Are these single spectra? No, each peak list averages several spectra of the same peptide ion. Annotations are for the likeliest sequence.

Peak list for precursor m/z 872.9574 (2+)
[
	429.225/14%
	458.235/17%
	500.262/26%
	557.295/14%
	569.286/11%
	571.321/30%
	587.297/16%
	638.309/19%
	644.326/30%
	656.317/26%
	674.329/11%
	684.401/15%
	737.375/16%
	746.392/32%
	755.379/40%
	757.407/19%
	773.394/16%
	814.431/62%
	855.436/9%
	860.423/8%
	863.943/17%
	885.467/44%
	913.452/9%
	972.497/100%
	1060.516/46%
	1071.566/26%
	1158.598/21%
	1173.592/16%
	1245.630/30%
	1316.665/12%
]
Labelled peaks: 557.295 is y5; 644.326 is y6; 757.407 is y7; 814.431 is y8; 885.467 is y9; 972.497 is y10; 1071.566 is y11; 1158.598 is y12; 1245.630 is y13; 1316.665 is y14; 429.225 is b4; 500.262 is b5; 587.297 is b6; 674.329 is b7; 773.394 is b8; 860.423 is b9; 569.286 is b6-H2O; 656.317 is b7-H2O; 755.379 is b8-H2O; 913.452 is b10-H2O; 863.943 is parent-H2O++
Call: VLDTASSVSAGLSDGLPR, 99%
Mods: none
Theoretical neutral mass: 1743.9003 Da
Explained intensity: 73%
Cleavages seen: 10 of 17
Order taken from the database: V1-T4, D14-R18

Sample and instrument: In terms of species, the sample is from Zea mays. Fragmentation method: CID.